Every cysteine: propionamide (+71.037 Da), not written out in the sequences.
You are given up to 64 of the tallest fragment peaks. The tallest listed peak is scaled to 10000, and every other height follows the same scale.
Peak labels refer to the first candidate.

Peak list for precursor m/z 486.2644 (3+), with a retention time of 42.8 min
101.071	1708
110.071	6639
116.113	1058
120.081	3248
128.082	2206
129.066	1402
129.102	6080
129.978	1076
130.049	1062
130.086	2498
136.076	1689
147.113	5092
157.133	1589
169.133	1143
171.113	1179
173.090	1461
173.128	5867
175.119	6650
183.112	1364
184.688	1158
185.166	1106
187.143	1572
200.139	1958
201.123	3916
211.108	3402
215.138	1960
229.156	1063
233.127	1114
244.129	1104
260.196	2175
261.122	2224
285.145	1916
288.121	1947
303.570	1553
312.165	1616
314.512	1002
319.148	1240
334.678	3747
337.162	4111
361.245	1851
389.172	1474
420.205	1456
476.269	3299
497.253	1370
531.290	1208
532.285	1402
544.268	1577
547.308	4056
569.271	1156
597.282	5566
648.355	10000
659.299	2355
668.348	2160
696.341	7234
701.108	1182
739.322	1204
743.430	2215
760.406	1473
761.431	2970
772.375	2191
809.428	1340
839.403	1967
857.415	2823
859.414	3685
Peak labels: imm. Q = 101.07, imm. H = 110.07, y1-H2O = 129.10, y1-NH3 = 130.09, imm. Y = 136.08, y1 = 147.11, y2 = 260.20, int(TAD) = 288.12, b3-H2O = 319.15, b3 = 337.16, y3 = 361.25, y4 = 476.27, int(HPYV) = 497.25, y5 = 547.31, b5 = 597.28, y6 = 648.36, a6 = 668.35, b6 = 696.34, y7-H2O = 743.43, y7 = 761.43, b7 = 809.43
Sequences that fit:
1) AQHPYVLTADTLK | 99%
PTMs: none
Calculated mass: 1455.7722 Da
Precursor mass error: -0.6 ppm
Cleavages seen: 9 of 12
Protein match: Collagen alpha-3(VI) chain (COL6A3, E1BB91)
Protein positions: 1918-1930
Protein's organism: Bos taurus
Order not shown by the fragments: A1-H3, P4-Y5

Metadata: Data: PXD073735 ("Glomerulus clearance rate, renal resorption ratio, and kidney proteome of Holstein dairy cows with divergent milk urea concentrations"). The sample was sourced from Bos taurus. Sample conditions: strain: German Holstein; material: kidney cortex and medulla; medium: total mixed ration, 15% crude protein. The sample was digested using trypsin. Data acquired on Q Exactive HF.